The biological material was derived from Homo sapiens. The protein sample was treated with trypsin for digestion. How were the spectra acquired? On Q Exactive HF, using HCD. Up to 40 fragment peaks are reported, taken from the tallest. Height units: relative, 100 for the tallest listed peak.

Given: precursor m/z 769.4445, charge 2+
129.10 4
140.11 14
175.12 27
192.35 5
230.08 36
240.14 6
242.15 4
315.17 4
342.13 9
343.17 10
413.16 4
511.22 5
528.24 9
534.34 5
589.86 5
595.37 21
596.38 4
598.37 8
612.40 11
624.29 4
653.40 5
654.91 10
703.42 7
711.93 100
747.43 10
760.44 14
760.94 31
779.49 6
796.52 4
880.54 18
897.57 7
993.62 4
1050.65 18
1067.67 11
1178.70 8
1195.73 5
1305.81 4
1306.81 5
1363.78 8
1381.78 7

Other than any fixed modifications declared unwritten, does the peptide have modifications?
Yes. To be listed: propionylation on K8.

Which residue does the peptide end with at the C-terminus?
Arginine (R).

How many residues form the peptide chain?
A total of 13 residues.

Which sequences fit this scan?
DNIQGITK[Propionyl]PAIRR (prob. 0.90)

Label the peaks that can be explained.
y1: 175.12
y5: 612.40
y6: 796.52
y7: 897.57
y9: 1067.67
y9^2+: 534.34
y10: 1195.73
y10^2+: 598.37
y11^2+: 654.91
y12^2+: 711.93
b2: 230.08
b3: 343.17
b5: 528.24
b12: 1363.78
y5-NH3: 595.37
y6-NH3: 779.49
y7-NH3: 880.54
y8-NH3: 993.62
y9-NH3: 1050.65
y10-NH3: 1178.70
y10-NH3^2+: 589.86
y12-NH3^2+: 703.42
b5-NH3: 511.22
b6-NH3: 624.29
a3: 315.17
p-H2O^2+: 760.44
p-NH3^2+: 760.94
int. IQ: 242.15